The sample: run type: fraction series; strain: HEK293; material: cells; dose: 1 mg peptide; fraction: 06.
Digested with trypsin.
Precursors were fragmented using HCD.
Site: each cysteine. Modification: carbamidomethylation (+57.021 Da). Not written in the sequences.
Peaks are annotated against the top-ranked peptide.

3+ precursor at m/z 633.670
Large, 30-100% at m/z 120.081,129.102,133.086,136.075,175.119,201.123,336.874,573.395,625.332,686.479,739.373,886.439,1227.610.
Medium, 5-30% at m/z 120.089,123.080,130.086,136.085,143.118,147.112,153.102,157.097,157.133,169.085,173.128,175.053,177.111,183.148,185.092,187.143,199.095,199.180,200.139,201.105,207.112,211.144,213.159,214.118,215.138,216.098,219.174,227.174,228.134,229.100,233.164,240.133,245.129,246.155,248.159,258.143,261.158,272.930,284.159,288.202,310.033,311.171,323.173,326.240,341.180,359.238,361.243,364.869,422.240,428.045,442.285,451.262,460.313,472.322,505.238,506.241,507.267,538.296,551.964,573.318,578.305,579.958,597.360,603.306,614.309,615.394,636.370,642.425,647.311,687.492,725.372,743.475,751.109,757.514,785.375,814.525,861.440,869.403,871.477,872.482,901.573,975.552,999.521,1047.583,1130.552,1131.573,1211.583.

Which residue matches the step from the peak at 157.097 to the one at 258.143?
The distance between the peaks is 101.046, which fits the residue mass of threonine (T), 101.048.

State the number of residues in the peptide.
17 residues long.

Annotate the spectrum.
120.081 imm(F); 136.075 imm(Y); 886.439 y7; 129.102 a2; 1227.610 y10; 739.373 y6; 175.119 y1; 625.332 y5; 999.521 y8; 157.097 b2; 538.296 y4; 240.133 b3-H2O; 869.403 y7-NH3; 1130.552 y9; 341.180 b4-H2O; 614.309 y10^2; 451.262 y3; 506.241 MIFN internal; 258.143 b3; 288.202 y2

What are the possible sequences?
GVTTVTLPMIFNSSYLR
Posterior probability: 99%

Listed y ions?
y1, y2, y3, y4, y5, y6, y7, y8, y9 and y10.

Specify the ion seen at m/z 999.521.
m/z 999.521 is labelled y8, which refers to the last 8 residues (IFNSSYLR), charge 1+.

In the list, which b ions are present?
b2 and b3.